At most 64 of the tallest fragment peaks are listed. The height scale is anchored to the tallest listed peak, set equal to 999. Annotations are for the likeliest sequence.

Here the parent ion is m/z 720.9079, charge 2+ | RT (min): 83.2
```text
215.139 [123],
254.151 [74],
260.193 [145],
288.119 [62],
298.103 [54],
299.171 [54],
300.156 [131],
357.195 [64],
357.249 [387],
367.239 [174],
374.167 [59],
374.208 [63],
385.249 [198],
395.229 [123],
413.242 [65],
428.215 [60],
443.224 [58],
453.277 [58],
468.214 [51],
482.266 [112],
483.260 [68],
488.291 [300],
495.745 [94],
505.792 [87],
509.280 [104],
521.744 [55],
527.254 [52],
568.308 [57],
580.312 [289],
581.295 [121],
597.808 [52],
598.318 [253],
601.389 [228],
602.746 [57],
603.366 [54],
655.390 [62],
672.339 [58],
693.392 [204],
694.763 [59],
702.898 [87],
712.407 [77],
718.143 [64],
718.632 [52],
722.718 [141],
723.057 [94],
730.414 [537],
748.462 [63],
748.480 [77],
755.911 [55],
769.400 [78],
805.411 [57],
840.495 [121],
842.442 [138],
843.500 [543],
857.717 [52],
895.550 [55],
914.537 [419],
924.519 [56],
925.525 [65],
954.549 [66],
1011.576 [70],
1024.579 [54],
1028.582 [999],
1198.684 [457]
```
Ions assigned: -
Potential peptides: unknown
Neutral mass: 1439.801 Da

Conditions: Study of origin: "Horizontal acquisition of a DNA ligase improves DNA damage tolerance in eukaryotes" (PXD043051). Material from Adineta vaga was analysed. Recorded for this sample: material: whole animal soluble protein extract. Cleaved with trypsin. The measurements were made on timsTOF Pro.